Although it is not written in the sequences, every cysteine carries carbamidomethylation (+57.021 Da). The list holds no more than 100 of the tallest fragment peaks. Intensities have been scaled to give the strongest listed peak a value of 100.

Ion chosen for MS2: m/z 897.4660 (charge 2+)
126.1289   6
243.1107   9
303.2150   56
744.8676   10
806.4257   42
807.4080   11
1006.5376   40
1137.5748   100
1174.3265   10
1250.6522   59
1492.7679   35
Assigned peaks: 303.2150 [y(2)]; 806.4257 [y(7)]; 1006.5376 [y(9)]; 1137.5748 [y(10)]; 1250.6522 [y(11)]; 1492.7679 [y(14)]; 243.1107 [int(GGQ)]
Rank 1: STIGGQIMSLTGMVDKR
Confidence: very likely
Chemical formula: C74H132N22O25S2 | Monoisotopic mass: 1792.9175 Da | Precursor error: -0.1 ppm | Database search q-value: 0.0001 | Residues whose order the peaks leave open: S1-I3, G4-Q6, S9-L10, T11-D15, K16-R17

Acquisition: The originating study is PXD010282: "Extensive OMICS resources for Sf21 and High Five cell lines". The study covers Spodoptera frugiperda and Trichoplusia ni. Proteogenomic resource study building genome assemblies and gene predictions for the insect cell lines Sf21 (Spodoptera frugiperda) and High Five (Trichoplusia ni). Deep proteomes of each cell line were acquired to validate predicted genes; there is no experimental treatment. Conditions of this sample: strain: High Five; material: cells; extract: tryptic peptides, high pH reversed-phase prefractionated; method: MaxQuant Andromeda peak list, HCD FTMS. Proteolysis was carried out with trypsin. These are deconvoluted peaks, so an ion of higher charge, the precursor included, can appear at its 1+ m/z.